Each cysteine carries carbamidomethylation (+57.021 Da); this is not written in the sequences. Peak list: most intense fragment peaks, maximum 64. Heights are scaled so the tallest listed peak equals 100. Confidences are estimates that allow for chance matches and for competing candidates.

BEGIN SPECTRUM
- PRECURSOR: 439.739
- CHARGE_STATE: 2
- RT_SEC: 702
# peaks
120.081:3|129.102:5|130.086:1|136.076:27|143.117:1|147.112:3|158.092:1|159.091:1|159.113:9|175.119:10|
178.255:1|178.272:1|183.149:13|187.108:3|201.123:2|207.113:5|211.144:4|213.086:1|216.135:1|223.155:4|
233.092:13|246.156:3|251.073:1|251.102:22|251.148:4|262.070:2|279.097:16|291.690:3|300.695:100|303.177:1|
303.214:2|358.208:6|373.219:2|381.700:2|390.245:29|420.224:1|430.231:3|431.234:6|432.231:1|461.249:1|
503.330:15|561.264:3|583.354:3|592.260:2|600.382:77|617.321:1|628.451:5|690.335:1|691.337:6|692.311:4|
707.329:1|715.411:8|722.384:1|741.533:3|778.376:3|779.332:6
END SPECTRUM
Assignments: 300.695 = y5++; 600.382 = y5; 390.245 = y3; 136.076 = Imm-Y; 251.102 = a2; 279.097 = b2; 503.330 = y4; 183.149 = internal PI-CO; 175.119 = y1; 715.411 = y6; 358.208 = y6++; 211.144 = internal PI; 583.354 = y5-NH3; 291.690 = y5-H2O++; 373.219 = y3-NH3; 201.123 = internal IS; 303.214 = y2; 213.086 = internal DP; 158.092 = y1-NH3; 216.135 = internal SK
Candidate sequences:
1. YDPISKR (99%)
Molecular formula: C39H63N11O12; Theoretical neutral mass: 877.4658 Da; Share of listed intensity explained: 75%; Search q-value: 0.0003; Residues the ladder does not order: none

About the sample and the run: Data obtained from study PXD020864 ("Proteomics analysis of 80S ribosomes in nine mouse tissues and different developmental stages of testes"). Derived from Mus musculus. enzyme=trypsin. Note that the data were acquired on Orbitrap Fusion Lumos with HCD fragmentation.